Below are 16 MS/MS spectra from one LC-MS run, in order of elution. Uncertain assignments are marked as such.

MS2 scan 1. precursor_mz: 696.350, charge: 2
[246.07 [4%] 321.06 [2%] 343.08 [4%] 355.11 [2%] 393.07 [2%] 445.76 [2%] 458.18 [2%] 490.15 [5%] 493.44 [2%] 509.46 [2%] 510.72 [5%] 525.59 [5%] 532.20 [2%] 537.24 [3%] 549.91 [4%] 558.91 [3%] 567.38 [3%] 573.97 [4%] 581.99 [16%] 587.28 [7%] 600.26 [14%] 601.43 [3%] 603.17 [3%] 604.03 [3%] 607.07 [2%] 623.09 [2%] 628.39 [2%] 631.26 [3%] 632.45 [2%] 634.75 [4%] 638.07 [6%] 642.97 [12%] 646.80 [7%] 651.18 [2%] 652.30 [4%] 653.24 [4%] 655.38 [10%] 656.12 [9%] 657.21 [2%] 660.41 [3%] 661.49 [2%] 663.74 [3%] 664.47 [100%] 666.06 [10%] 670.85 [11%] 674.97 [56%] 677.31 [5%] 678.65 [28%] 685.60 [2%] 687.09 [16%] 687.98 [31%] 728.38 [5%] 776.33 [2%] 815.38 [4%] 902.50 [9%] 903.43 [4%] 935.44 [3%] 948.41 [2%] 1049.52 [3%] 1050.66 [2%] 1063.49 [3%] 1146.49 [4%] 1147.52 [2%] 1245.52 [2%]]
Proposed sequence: (carb)-GELM(ox)SSKPQEVK (0.85)
Share of listed intensity explained: 20%
Annotation:
y2: 246.07
b3: 343.08
b4: 490.15
y10 2+: 581.99
y5: 600.26
y5 isotope: 601.43
precursor-H2O 2+: 687.09
y6: 728.38
y7: 815.38
y8: 902.50
y8 isotope: 903.43
y9: 1049.52
y9 isotope: 1050.66
b10: 1146.49
b10 isotope: 1147.52
b11: 1245.52

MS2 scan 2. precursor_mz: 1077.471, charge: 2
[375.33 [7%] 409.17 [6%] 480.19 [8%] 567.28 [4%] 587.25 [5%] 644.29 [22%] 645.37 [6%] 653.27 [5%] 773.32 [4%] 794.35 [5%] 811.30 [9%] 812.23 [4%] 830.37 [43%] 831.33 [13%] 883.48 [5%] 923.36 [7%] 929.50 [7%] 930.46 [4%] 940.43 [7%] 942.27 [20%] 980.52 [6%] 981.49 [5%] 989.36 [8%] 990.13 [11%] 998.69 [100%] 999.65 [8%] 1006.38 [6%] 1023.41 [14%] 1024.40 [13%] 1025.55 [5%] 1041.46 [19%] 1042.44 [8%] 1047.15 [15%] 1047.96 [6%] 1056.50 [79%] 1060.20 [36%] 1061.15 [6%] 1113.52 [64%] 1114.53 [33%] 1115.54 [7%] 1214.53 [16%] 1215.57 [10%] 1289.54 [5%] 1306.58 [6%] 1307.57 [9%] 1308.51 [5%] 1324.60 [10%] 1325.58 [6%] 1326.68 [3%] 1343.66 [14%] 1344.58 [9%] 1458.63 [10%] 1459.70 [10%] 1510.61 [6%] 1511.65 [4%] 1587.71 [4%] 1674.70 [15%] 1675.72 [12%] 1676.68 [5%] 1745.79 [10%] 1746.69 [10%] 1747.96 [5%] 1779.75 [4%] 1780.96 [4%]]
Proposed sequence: (carb)-DLHASEDETPSVGEGPDAER (0.90)
Share of listed intensity explained: 70%
Annotation:
y3: 375.33
b3: 409.17
b4: 480.19
b5: 567.28
y5: 587.25
y6: 644.29
y6 isotope: 645.37
y7: 773.32
b7: 811.30
b7 isotope: 812.23
y8: 830.37
y8 isotope: 831.33
b8-NH3: 923.36
y9: 929.50
y9 isotope: 930.46
b8: 940.43
y18 2+: 942.27
y19-H2O 2+: 989.36
y19 2+: 998.69
b9-H2O: 1023.41
b9: 1041.46
b9 isotope: 1042.44
y11: 1113.52
y11 isotope: 1114.53
y12: 1214.53
y12 isotope: 1215.57
b12-H2O: 1306.58
b12-NH3: 1307.57
b12-NH3 isotope: 1308.51
b12: 1324.60
y13: 1343.66
y13 isotope: 1344.58
y14: 1458.63
y14 isotope: 1459.70
b14: 1510.61
b14 isotope: 1511.65
y15: 1587.71
y16: 1674.70
y16 isotope: 1675.72
y17: 1745.79
y17 isotope: 1746.69
b17: 1779.75

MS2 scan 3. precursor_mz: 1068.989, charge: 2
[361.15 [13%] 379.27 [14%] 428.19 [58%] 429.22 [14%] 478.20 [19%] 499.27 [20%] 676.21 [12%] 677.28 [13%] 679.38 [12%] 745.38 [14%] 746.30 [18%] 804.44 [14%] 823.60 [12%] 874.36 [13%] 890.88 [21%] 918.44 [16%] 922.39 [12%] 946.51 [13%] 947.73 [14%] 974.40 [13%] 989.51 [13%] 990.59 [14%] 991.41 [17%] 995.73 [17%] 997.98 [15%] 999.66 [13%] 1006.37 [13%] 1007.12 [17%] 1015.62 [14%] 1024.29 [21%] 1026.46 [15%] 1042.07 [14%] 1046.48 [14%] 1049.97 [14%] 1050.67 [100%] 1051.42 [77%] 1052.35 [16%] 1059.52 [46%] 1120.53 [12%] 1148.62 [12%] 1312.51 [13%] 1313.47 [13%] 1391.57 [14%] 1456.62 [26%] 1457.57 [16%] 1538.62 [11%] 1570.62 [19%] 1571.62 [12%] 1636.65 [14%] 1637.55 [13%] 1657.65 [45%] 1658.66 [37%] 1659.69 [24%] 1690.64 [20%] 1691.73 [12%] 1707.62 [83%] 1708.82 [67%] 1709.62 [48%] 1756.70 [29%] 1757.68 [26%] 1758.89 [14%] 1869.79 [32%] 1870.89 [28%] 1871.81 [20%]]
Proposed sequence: HDFGAAFQN(deam)SSGGDTNAVNVK (0.80); HDFGAAFQ(deam)NSSGGDTNAVNVK (0.05)
Annotation (first sequence):
y7: 745.38
b7: 746.30
b16 2+: 804.44
b8: 874.36
b19 2+: 946.51
y10: 974.40
b9: 989.51
y12: 1148.62
y14: 1391.57
y15: 1538.62

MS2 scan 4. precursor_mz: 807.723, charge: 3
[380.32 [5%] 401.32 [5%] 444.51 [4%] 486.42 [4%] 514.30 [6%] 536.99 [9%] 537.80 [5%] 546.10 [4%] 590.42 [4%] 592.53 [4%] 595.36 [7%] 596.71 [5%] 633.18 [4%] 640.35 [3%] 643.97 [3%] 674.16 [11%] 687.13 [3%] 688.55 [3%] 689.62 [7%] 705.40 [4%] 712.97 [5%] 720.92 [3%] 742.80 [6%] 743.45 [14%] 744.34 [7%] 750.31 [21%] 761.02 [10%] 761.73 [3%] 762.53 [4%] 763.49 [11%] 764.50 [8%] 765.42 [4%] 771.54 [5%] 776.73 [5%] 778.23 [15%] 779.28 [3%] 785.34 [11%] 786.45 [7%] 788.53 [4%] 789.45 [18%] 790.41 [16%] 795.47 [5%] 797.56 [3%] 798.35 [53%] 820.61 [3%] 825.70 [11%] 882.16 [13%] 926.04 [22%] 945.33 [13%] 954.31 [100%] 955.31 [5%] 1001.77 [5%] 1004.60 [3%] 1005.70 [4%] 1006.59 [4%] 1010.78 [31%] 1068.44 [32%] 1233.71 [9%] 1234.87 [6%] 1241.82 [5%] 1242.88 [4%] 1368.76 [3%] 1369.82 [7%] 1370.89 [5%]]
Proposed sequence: GDLDLGSLESEDERKAQEATEK picked at isotope +1 (0.90)
Share of listed intensity explained: 41%
Annotation:
b4: 401.32
b5: 514.30
b7-H2O: 640.35
y18 3+: 674.16
y6: 705.40
a8: 743.45
y13 2+: 761.02
b8: 771.54
y14 2+: 825.70
y15 2+: 882.16
y17-H2O 2+ or y17-NH3 2+: 945.33
y17 2+: 954.31
y18 2+: 1010.78
y19 2+: 1068.44

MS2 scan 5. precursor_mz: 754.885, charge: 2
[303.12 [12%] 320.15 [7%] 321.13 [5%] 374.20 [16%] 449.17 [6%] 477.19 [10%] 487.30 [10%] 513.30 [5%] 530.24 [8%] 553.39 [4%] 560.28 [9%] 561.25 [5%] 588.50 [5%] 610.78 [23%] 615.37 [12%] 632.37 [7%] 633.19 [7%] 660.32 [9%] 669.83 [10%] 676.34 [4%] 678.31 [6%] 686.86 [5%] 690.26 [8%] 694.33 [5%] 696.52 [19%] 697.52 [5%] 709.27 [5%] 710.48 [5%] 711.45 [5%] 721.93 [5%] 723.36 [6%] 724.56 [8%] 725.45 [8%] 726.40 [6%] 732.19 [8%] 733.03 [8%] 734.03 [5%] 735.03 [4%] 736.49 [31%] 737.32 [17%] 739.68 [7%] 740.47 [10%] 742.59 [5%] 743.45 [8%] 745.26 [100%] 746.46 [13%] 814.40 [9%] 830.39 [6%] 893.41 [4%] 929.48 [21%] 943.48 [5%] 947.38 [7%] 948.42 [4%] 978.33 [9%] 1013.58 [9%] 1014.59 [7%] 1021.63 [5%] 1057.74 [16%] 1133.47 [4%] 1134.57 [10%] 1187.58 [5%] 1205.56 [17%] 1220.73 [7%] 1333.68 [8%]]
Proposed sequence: STVYQDAQQLAGAR picked at isotope +1 (0.99)
Share of listed intensity explained: 46%
Annotation:
y3: 303.12
y4: 374.20
y5: 487.30
y11 2+: 610.78
y6: 615.37
y12 2+: 660.32
b6-H2O: 676.34
b6: 694.33
y7: 743.45
precursor-H2O 2+: 745.26
y8: 814.40
b8: 893.41
y9: 929.48
y10: 1057.74
b10: 1134.57
b11-H2O: 1187.58
b11: 1205.56
y11: 1220.73
b13: 1333.68

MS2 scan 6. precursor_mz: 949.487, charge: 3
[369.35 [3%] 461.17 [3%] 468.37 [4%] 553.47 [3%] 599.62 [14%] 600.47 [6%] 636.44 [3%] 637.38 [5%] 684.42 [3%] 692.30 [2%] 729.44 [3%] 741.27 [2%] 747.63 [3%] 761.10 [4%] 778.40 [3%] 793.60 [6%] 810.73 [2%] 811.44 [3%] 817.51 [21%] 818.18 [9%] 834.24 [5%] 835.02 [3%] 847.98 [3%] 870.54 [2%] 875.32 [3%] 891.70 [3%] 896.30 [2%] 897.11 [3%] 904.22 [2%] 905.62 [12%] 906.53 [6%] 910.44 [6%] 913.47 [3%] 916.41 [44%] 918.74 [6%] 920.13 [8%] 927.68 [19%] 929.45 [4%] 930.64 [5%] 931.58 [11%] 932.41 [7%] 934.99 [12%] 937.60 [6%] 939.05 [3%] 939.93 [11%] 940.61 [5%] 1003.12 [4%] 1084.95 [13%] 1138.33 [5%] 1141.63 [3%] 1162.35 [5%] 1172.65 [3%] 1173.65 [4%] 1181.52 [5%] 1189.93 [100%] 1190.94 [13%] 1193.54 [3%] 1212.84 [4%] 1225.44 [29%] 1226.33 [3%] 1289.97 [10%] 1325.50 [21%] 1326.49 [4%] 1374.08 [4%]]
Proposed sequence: VPAEAPIYQ(deam)QDLRPVQYVMADTQGR (0.55); VPAEAPIYQQ(deam)DLRPVQYVMADTQGR (0.20); VPAEAPIYQQDLRPVQYVMADTQGR picked at isotope +1 (0.10)
Annotation (first sequence):
y4: 461.17
b5: 468.37
y7: 778.40
y14 2+ or y21 3+: 817.51
b16 2+: 904.22
y24 3+: 916.41
y16 2+: 939.05
y18 2+: 1084.95
y19 2+: 1141.63
y20 2+: 1189.93
y21 2+: 1225.44
y22 2+: 1289.97
y23 2+: 1325.50

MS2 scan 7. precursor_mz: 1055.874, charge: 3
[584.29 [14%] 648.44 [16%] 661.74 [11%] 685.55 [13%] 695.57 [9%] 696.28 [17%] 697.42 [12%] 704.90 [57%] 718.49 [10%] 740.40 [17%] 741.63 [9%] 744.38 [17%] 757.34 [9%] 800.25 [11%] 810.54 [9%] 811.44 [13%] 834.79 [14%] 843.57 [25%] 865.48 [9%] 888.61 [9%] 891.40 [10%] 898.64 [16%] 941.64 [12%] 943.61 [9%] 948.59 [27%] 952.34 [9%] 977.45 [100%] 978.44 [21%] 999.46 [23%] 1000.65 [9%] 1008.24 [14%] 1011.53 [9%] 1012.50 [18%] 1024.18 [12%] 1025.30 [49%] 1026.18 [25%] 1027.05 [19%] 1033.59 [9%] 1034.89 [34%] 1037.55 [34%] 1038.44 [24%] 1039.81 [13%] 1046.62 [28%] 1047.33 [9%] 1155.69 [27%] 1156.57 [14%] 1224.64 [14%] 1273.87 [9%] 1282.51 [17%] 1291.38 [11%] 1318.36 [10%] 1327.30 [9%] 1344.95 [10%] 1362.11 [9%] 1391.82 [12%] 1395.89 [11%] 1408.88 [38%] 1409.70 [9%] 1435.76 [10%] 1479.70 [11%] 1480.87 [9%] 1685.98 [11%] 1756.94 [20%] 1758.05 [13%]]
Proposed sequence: EQIAAAGPLGGSAQALSYAPGVGVTSYGNTGATK picked at isotope +1 (0.90)
Share of listed intensity explained: 41%
Annotation:
b6: 584.29
y7: 648.44
y15 2+: 704.90
y8: 811.44
b18 2+: 843.57
y18 2+: 865.48
y9: 898.64
b11-NH3 or y20-H2O 2+: 948.59
y10: 999.46
y10 isotope: 1000.65
b23-H2O 2+: 1025.30
y12: 1155.69
y12 isotope: 1156.57
y28 2+: 1291.38
b29 2+: 1344.95
y15-NH3: 1391.82
y15: 1408.88
y15 isotope: 1409.70
b16: 1435.76
y16: 1479.70
y16 isotope: 1480.87
b18: 1685.98
b19: 1756.94
b19 isotope: 1758.05

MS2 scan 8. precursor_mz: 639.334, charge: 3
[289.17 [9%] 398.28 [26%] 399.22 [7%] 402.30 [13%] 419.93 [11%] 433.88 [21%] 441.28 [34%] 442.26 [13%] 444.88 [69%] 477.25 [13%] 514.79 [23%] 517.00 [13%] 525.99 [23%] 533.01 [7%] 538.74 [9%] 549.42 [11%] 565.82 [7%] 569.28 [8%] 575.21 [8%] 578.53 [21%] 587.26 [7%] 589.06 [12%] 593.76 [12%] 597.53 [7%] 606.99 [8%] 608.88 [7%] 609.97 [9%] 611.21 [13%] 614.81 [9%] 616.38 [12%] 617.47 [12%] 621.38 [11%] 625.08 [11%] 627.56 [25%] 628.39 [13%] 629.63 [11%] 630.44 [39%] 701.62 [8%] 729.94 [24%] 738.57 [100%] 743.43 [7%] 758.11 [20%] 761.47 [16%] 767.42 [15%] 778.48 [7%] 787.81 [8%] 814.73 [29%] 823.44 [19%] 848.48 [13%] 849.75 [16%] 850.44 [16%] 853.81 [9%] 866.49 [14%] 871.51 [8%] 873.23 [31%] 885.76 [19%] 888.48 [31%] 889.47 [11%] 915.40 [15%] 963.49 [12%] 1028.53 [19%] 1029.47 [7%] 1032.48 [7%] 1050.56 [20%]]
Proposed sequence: (carb)-KVGIPDNVSDSMDLLAAK (0.80)
Annotation:
y3: 289.17
y4: 402.30
b8 2+: 433.88
b4: 441.28
b4 isotope: 442.26
b9 2+: 477.25
y10 2+ or b10-H2O 2+: 525.99
b11 2+: 578.53
y6: 630.44
b13 2+: 701.62
y14 2+: 738.57
y7-H2O: 743.43
b14 2+: 758.11
y7: 761.47
b7: 767.42
b15 2+ or y16-H2O 2+: 814.73
y16 2+: 823.44
y8: 848.48
b8: 866.49
y17 2+: 873.23
b17 2+: 885.76
y9: 963.49
y10-H2O: 1032.48
y10: 1050.56

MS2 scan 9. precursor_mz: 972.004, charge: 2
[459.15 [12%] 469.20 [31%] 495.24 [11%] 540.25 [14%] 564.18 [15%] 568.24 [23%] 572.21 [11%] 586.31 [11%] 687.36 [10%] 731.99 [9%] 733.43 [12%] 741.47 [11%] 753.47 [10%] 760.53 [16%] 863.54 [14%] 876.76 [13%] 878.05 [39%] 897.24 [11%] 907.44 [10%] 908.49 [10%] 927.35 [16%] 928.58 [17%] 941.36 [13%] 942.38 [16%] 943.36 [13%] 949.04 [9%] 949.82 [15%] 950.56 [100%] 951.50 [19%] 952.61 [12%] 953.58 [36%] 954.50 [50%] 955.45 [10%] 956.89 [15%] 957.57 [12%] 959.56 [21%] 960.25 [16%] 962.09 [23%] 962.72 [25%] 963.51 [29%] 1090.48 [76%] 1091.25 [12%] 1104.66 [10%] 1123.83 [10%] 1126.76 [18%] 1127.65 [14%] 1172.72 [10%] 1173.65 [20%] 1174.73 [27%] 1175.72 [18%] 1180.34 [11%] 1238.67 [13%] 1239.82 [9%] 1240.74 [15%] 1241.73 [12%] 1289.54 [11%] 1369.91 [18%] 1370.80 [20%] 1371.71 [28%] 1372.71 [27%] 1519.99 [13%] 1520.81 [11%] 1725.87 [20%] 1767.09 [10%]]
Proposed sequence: no confident match

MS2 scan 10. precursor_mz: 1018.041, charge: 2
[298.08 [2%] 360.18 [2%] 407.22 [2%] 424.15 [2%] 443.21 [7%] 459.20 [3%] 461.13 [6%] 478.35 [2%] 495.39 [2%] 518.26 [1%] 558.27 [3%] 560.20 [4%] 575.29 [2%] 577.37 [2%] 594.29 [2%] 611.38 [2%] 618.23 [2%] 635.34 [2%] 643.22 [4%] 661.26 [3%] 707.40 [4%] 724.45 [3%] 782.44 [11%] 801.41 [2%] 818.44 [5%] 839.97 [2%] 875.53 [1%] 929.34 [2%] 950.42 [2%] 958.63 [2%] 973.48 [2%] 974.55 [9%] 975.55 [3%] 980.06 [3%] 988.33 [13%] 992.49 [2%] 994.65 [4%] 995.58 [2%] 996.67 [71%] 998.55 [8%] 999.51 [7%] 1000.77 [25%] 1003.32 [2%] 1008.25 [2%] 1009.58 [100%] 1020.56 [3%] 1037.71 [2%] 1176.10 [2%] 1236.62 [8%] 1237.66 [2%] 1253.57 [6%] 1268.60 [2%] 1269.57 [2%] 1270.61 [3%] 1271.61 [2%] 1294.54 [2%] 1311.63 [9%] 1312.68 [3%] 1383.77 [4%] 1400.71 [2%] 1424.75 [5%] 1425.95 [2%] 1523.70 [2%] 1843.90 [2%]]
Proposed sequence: (carb)-RAVAAVLPSESEFPYSLR (0.35)
Annotation:
b6: 611.38
y5: 635.34
b7-NH3: 707.40
b7: 724.45
y6: 782.44
y8: 998.55
b10-NH3: 1020.56
b12-NH3: 1236.62
b12-NH3 isotope: 1237.66
b12: 1253.57
y11-NH3: 1294.54
y11: 1311.63
y11 isotope: 1312.68
b13-NH3: 1383.77
b13: 1400.71
y12: 1424.75
b17-NH3: 1843.90

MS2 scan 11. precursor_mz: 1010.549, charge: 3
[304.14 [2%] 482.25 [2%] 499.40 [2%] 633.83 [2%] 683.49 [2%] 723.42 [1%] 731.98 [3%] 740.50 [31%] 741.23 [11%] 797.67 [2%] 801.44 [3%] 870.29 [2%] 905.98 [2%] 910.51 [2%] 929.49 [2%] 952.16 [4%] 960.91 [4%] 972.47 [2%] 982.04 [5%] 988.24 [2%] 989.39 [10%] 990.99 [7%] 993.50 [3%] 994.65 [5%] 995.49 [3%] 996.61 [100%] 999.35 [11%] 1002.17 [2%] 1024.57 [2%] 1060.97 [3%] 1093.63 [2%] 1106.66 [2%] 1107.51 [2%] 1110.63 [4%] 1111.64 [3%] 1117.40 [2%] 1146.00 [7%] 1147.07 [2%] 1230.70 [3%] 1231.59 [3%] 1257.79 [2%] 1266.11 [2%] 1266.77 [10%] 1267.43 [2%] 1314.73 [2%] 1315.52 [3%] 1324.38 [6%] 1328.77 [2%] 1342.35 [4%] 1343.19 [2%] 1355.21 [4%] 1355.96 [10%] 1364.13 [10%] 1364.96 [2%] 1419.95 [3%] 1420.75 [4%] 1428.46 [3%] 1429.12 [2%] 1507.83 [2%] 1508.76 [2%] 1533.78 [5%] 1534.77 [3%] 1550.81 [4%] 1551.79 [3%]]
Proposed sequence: (carb)-AIRDAGLGLNPVAGSDNVRVPLPALSEER (0.85)
Share of listed intensity explained: 56%
Annotation:
b4-NH3: 482.25
b4: 499.40
b7: 740.50
y7: 801.44
y16 2+: 870.29
b9: 910.51
y9-H2O: 993.50
a10: 996.61
b10: 1024.57
y10: 1110.63
y10 isotope: 1111.64
y21 2+: 1117.40
y24 2+: 1230.70
y11: 1266.77
b27 2+: 1364.13
b28 2+: 1428.46
b16-NH3: 1533.78
b16-NH3 isotope: 1534.77
b16: 1550.81
b16 isotope: 1551.79

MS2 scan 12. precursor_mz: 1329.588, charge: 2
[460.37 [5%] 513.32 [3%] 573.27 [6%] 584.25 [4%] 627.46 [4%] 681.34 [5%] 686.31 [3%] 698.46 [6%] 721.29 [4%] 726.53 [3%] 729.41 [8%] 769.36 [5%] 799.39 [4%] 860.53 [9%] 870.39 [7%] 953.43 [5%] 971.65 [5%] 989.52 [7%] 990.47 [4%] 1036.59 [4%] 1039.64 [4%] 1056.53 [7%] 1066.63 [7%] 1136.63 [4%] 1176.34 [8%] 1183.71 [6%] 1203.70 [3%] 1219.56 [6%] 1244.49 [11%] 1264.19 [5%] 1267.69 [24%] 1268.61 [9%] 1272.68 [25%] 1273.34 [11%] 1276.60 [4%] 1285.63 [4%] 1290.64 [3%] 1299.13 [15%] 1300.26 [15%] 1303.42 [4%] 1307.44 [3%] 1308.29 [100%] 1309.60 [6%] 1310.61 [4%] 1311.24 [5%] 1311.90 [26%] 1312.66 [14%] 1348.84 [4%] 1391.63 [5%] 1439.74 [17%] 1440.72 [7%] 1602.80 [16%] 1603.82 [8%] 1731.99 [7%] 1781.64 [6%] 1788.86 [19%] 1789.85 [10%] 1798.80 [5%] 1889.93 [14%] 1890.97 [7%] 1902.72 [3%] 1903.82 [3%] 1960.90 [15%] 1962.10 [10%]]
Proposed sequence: (carb)-AGHGFNAATGEYGDMFEMGVIDPTK (0.80)
Annotation:
y4: 460.37
b5: 513.32
y5: 573.27
b6: 627.46
b7-NH3: 681.34
b7: 698.46
y7: 729.41
b8: 769.36
y8: 860.53
b9: 870.39
y9-H2O: 971.65
y9: 989.52
y9 isotope: 990.47
b11-NH3: 1039.64
b11: 1056.53
y10: 1136.63
b12: 1219.56
y23 2+: 1244.49
y11: 1267.69
y11 isotope: 1268.61
y24 2+: 1272.68
b13: 1276.60
b14: 1391.63
y13: 1439.74
y13 isotope: 1440.72
y14: 1602.80
y14 isotope: 1603.82
y16: 1788.86
y16 isotope: 1789.85
b17: 1798.80
y17: 1889.93
y17 isotope: 1890.97
y18: 1960.90
y18 isotope: 1962.10

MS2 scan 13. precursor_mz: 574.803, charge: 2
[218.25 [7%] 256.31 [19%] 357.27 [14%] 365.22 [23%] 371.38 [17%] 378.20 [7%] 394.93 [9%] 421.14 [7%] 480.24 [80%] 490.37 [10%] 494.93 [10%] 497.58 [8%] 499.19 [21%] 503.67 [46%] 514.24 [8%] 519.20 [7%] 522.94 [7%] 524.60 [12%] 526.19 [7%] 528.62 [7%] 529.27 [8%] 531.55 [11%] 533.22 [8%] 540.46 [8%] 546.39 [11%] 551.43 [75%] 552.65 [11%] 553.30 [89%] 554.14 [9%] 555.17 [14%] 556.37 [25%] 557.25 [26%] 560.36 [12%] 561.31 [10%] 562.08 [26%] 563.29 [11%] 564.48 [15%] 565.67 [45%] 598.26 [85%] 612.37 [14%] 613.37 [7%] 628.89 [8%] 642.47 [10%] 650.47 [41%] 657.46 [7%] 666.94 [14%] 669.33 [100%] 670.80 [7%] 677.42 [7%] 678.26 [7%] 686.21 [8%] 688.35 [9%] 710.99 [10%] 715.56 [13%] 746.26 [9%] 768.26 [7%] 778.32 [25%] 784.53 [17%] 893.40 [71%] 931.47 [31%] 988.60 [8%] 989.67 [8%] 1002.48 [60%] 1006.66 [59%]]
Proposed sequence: (carb)-VLDQVADFAK (0.90)
Share of listed intensity explained: 61%
Annotation:
y2: 218.25
b2: 256.31
y3: 365.22
b3: 371.38
y4: 480.24
b4: 499.19
y9 2+: 503.67
y5-H2O: 533.22
y5: 551.43
precursor-H2O 2+: 565.67
b5: 598.26
y6: 650.47
b6: 669.33
y7: 778.32
b7: 784.53
y8: 893.40
b8: 931.47
y9-H2O: 988.60
b9: 1002.48
y9: 1006.66

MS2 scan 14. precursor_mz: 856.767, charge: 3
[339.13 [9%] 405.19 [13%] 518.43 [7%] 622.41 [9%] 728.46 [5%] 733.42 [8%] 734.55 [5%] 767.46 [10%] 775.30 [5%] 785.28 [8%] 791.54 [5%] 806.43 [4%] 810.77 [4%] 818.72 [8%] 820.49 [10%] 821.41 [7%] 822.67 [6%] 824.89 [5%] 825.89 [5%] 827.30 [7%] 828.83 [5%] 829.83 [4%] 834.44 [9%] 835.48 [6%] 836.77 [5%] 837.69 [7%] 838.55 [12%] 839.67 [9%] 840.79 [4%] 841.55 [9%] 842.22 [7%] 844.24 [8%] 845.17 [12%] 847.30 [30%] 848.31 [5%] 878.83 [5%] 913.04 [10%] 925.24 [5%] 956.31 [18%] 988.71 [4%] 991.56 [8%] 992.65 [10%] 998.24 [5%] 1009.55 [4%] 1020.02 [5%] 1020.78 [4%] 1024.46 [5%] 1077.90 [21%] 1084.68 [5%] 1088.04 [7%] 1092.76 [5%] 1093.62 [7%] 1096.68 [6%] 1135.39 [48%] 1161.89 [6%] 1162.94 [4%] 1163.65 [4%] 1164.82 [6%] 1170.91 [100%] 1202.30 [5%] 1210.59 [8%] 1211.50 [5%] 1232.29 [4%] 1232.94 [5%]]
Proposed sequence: NLADDQSLAATAEEFRLSEAFLR picked at isotope +1 (0.85)
Share of listed intensity explained: 38%
Annotation:
y13 2+: 785.28
y22 3+: 818.72
y14 2+: 820.49
y17 2+: 956.31
y8: 991.56
y18 2+: 1020.02
y19 2+: 1077.90
y20 2+: 1135.39
y21 2+: 1170.91

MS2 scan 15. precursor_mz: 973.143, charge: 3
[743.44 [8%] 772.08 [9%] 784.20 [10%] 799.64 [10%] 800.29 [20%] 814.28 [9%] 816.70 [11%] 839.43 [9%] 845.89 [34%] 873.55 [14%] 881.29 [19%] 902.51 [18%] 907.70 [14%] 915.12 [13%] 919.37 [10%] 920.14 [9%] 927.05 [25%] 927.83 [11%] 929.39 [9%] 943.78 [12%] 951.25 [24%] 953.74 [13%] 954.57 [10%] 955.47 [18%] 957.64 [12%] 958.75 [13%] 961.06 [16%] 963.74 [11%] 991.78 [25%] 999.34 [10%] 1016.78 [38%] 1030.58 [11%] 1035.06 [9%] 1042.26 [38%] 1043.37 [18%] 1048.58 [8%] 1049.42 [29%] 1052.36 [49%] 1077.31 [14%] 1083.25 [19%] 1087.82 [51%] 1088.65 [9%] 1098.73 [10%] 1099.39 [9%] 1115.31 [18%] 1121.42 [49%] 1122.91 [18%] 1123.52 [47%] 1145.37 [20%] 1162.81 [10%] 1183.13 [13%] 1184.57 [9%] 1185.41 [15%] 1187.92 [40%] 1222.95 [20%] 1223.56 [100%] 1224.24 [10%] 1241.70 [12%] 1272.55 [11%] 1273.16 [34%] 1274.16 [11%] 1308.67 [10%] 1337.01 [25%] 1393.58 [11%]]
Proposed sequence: LMGAVAEAAATDFAADLESQ(deam)DPQRPWR (0.60); LMGAVAEAAATDFAADLESQDPQRPWR picked at isotope +1 (0.20); LMGAVAEAAATDFAADLESQDPQ(deam)RPWR (0.10)
Annotation (first sequence):
b8: 743.44
b9: 814.28
y6: 839.43
y17 2+: 1016.78
y18 2+: 1052.36
y19 2+: 1087.82
y20 2+: 1123.52
y21 2+: 1187.92
y22 2+: 1223.56
y23 2+: 1273.16
y24 2+: 1308.67

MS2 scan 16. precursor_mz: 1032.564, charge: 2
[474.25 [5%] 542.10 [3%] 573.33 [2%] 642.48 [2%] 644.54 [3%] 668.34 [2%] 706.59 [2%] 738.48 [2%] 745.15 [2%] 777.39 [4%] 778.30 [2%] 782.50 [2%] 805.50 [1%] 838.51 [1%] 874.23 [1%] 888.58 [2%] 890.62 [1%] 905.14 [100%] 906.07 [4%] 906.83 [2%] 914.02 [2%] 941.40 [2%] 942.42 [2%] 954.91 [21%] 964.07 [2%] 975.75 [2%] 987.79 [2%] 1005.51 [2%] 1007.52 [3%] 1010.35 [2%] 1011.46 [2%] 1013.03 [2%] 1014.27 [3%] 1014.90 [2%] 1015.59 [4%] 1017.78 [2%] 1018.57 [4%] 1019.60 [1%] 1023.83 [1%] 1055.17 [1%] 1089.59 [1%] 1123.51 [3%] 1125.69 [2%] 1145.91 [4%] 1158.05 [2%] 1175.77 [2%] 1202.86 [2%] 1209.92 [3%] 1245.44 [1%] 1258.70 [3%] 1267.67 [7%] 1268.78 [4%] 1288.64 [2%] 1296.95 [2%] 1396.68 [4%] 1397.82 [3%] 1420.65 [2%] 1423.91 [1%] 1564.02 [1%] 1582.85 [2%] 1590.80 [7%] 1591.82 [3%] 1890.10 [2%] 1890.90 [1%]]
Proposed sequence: (carb)-LVPEWEPTQILAAVAEVR (0.90)
Share of listed intensity explained: 62%
Annotation:
y4: 474.25
y5: 573.33
b5: 668.34
y16 2+: 905.14
y9: 941.40
y17 2+: 954.91
b9: 1123.51
y12: 1267.67
y12 isotope: 1268.78
y13: 1396.68
y13 isotope: 1397.82
b12: 1420.65
y14: 1582.85
b14: 1590.80
b14 isotope: 1591.82

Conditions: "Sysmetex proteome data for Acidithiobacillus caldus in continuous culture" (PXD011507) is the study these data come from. Derived from Acidithiobacillus caldus. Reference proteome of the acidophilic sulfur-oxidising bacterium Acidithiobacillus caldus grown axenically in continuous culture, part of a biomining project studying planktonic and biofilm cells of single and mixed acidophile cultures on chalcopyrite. The sample: strain: DSM 8584; genome: GCF_000175575.2; setting: axenic continuous culture, 38 °C; medium: Mackintosh basal salt medium with 5 mM potassium tetrathionate, pH 2.0. The proteins were cleaved with trypsin. For these measurements the instrument was LTQ Orbitrap Elite and fragmentation was done by CID. Expect fragment mass errors of up to 0.5 m/z.